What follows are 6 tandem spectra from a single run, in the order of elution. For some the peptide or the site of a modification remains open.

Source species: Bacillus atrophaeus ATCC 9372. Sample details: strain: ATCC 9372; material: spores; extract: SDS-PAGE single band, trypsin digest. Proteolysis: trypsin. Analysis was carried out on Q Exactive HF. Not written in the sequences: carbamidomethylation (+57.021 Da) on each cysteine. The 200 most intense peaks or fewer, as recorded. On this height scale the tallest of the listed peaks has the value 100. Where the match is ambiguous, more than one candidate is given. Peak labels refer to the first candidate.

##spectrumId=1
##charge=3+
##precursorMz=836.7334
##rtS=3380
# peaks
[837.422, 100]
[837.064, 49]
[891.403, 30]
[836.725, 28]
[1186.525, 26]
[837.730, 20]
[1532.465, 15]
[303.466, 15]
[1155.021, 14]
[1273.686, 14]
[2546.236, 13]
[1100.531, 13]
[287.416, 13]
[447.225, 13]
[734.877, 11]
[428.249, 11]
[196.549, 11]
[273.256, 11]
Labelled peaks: 447.225 y4 | 891.403 y9 | 1186.525 y12 | 1155.021 y22^2+ | 428.249 b4 | 836.725 precursor^3+ | 837.064 precursor^3+ 13C
Sequences that fit: {"KADITTDDVSYISAHGTGTQANDK": "uncertain, 60%"}

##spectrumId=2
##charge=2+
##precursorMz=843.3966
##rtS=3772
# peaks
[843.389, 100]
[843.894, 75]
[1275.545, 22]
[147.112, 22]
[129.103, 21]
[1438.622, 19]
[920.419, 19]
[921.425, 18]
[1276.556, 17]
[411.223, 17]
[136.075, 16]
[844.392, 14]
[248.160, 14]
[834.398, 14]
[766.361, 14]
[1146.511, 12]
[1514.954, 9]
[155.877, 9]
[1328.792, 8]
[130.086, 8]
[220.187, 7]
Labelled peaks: 147.112 y1 | 248.160 y2 | 411.223 y3 | 766.361 y6 | 920.419 b7 | 1146.511 b9 | 1275.545 b10 | 1438.622 b11 | 129.103 y1-H2O | 130.086 y1-NH3 | 834.398 precursor-H2O^2+ | 843.389 precursor^2+ | 136.075 Imm-Y | 843.894 precursor^2+ 13C | 844.392 precursor^2+ 13C2 | 921.425 b7 13C | 1276.556 b10 13C
Sequences that fit: {"MLEDRQFPEEYTK": "probable, 90%"}
Calculated monoisotopic mass: 1684.7767 Da | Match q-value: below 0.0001

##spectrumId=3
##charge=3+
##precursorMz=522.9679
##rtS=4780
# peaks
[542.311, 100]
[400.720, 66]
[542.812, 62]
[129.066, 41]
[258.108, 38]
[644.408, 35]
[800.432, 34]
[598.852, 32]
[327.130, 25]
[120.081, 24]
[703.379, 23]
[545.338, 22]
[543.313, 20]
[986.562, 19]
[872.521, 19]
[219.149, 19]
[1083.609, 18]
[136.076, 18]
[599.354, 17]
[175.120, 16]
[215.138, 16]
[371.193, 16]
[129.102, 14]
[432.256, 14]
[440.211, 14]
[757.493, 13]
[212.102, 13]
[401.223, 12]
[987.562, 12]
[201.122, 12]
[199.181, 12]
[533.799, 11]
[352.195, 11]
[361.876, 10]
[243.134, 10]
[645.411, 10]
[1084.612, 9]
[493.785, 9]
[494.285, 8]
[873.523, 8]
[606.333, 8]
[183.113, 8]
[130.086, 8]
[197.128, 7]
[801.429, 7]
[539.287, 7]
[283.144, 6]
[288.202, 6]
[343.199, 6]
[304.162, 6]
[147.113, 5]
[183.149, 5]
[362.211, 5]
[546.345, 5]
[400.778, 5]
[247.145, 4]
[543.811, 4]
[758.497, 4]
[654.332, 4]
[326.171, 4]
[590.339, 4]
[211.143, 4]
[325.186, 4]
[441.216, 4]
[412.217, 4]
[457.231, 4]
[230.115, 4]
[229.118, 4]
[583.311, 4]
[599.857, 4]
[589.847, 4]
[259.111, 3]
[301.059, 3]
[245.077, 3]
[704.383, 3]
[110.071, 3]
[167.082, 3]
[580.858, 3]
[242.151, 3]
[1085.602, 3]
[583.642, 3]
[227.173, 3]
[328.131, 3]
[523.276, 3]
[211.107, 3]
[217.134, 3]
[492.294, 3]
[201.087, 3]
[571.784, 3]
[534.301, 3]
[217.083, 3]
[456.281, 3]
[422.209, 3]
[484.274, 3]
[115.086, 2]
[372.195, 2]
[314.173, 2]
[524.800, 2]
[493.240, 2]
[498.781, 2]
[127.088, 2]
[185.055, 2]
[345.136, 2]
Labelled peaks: 175.120 y1 | 304.162 y2 | 432.256 y3 | 545.338 y4 | 644.408 y5 | 757.493 y6 | 872.521 y7 | 986.562 y8 | 493.785 y8^2+ | 1083.609 y9 | 542.311 y9^2+ | 598.852 y10^2+ | 129.066 b2 | 258.108 b3 | 371.193 b4 | 484.274 b5 | 533.799 y9-NH3^2+ | 589.847 y10-H2O^2+ | 590.339 y10-NH3^2+ | 230.115 a3 | 343.199 a4 | 456.281 a5 | 183.149 internal LP-CO | 201.087 internal AE | 201.122 internal DI-CO | 211.143 internal LP | 212.102 internal PN | 215.138 internal EI-CO | 229.118 internal DI | 243.134 internal EI | 314.173 internal AEI | 325.186 internal LPN | 327.130 internal PND | 440.211 internal LPND | 259.111 b3 13C | 328.131 internal PND 13C | 372.195 b4 13C | 441.216 internal LPND 13C | 494.285 y8^2+ 13C | 534.301 y9-NH3^2+ 13C | 542.812 y9^2+ 13C | 543.313 y9^2+ 13C2 | 543.811 y9^2+ 13C3 | 546.345 y4 13C | 599.354 y10^2+ 13C | 599.857 y10^2+ 13C2 | 645.411 y5 13C | 758.497 y6 13C | 873.523 y7 13C | 987.562 y8 13C | 1084.612 y9 13C
Sequences that fit: {"GAEILPNDIVIKER": "secure, 99%"}
Calculated monoisotopic mass: 1565.8777 Da | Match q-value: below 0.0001
Another precursor seems to contribute: VFPPLASGMK/2 at m/z 523.79, with 147.113 y1 | 247.145 b2 | 422.209 y4 | 493.240 y5 | 703.379 y7 | 800.432 y8

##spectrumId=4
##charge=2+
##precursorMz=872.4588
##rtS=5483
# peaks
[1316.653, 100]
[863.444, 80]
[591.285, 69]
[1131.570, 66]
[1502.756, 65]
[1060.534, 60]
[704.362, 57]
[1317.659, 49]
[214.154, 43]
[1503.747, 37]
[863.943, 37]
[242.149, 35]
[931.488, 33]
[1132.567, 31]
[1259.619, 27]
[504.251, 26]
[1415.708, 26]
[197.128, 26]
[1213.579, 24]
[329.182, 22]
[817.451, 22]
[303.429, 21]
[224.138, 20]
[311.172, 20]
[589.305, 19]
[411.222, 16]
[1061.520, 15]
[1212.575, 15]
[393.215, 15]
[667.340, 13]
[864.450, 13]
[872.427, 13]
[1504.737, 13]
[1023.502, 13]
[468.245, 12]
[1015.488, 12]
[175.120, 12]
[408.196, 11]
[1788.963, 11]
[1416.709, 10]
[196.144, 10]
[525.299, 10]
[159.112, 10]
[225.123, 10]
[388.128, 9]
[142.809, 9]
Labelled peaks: 175.120 y1 | 504.251 y4 | 591.285 y5 | 704.362 y6 | 817.451 y7 | 931.488 y8 | 1060.534 y9 | 1131.570 y10 | 1259.619 y11 | 1316.653 y12 | 1415.708 y13 | 1502.756 y14 | 242.149 b2 | 329.182 b3 | 224.138 b2-H2O | 225.123 b2-NH3 | 311.172 b3-H2O | 411.222 b4-NH3 | 468.245 b5-NH3 | 667.340 b7-NH3 | 1023.502 b10-NH3 | 214.154 a2 | 863.444 precursor-H2O^2+ | 863.943 precursor-H2O^2+ 13C | 864.450 precursor-H2O^2+ 13C2 | 1132.567 y10 13C | 1317.659 y12 13C | 1416.709 y13 13C | 1503.747 y14 13C
Sequences that fit: {"QLSVGQAENLLSSQNR": "probable, 90%"}
Calculated monoisotopic mass: 1742.8911 Da | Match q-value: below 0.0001

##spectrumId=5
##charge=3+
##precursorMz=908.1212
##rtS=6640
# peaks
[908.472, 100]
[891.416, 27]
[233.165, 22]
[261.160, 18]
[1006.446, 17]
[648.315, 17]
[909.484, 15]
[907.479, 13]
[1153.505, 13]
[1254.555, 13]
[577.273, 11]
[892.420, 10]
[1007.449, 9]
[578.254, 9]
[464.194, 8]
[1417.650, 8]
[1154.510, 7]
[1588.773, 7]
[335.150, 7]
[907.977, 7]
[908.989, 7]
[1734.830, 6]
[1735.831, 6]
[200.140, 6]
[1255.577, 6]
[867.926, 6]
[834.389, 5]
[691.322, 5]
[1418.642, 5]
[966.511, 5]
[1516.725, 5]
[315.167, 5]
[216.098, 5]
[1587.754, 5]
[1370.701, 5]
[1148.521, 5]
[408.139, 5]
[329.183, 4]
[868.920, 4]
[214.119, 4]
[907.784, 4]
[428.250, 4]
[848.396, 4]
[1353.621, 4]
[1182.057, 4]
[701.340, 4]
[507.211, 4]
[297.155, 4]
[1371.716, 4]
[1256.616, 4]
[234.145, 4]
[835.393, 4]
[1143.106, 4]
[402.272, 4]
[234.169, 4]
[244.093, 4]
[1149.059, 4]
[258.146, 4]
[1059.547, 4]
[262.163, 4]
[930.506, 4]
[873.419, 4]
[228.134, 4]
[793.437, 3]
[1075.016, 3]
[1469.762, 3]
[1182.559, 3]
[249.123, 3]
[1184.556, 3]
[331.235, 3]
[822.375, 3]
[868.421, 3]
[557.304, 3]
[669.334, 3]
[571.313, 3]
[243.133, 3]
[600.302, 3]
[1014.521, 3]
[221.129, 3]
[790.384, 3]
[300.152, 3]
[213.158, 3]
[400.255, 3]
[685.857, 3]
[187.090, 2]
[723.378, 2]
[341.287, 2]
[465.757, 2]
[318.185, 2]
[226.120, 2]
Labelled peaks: 234.145 y2 | 793.437 y7 | 930.506 y8 | 465.757 y8^2+ | 1059.547 y9 | 1417.650 y12 | 1516.725 y13 | 1587.754 y14 | 1734.830 y15 | 867.926 y15^2+ | 1182.057 y21^2+ | 261.160 b2 | 557.304 b5-H2O | 233.165 a2 | 297.155 internal VNT-H2O | 315.167 internal VNT | 428.250 internal LVNT | 234.169 a2 13C | 262.163 b2 13C | 868.421 y15^2+ 13C | 868.920 y15^2+ 13C2 | 1182.559 y21^2+ 13C | 1418.642 y12 13C | 1735.831 y15 13C
Sequences that fit: {"FLVNTADQVFAVDNEEHTLTLMSK": "probable, 90%"}
Calculated monoisotopic mass: 2721.3320 Da | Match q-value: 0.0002

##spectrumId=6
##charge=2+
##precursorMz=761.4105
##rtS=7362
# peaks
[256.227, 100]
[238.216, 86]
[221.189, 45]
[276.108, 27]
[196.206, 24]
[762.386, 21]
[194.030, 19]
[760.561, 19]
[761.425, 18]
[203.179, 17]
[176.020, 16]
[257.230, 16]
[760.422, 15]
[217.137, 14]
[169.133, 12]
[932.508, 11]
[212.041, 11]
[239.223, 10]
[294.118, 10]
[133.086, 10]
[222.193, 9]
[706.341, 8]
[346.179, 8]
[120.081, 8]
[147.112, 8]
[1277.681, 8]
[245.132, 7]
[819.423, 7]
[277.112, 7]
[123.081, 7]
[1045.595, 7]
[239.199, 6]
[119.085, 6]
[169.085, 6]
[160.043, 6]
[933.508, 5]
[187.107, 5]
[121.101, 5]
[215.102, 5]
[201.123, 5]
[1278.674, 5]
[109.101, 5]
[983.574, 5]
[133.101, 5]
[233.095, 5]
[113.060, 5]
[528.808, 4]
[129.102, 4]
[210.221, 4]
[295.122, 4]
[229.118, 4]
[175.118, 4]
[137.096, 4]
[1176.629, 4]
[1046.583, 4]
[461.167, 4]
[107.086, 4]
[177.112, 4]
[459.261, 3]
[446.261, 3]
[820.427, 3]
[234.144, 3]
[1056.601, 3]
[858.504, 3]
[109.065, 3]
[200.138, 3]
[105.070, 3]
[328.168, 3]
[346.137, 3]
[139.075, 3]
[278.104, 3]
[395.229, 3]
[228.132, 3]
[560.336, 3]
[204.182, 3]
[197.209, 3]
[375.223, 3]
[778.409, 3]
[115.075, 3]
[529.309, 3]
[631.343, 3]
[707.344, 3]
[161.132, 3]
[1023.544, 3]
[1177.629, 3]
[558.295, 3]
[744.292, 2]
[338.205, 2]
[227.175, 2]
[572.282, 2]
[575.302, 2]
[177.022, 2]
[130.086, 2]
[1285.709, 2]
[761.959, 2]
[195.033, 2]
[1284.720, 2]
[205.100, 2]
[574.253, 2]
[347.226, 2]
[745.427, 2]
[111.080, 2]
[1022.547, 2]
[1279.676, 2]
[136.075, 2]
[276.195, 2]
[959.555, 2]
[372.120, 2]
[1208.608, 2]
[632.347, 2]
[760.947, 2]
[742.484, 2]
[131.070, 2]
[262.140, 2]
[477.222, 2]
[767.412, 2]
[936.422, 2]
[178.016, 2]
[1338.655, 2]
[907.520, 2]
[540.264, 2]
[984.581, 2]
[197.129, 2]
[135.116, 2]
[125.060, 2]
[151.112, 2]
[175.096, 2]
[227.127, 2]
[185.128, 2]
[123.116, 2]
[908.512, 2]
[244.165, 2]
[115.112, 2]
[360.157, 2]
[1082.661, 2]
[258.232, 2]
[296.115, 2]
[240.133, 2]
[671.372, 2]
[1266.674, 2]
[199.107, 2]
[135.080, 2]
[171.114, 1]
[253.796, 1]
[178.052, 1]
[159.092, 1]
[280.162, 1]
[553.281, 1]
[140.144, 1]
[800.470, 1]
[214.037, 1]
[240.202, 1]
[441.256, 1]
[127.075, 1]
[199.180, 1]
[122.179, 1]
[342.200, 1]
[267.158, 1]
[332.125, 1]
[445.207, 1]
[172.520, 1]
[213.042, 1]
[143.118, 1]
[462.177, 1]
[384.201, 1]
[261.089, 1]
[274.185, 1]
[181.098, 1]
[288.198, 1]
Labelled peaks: 147.112 y1 | 262.140 y2 | 375.223 y3 | 446.261 y4 | 575.302 y5 | 706.341 y6 | 819.423 y7 | 932.508 y8 | 1045.595 y9 | 1176.629 y10 | 1277.681 y11 | 245.132 b2 | 346.179 b3 | 477.222 b4 | 129.102 y1-H2O | 130.086 y1-NH3 | 328.168 b3-H2O | 217.137 a2 | 707.344 y6 13C | 820.427 y7 13C | 933.508 y8 13C | 1177.629 y10 13C | 1278.674 y11 13C | 1279.676 y11 13C2
Sequences that fit: {"IMTMLLIMEALDK": "probable, 90%"}
Calculated monoisotopic mass: 1520.8016 Da | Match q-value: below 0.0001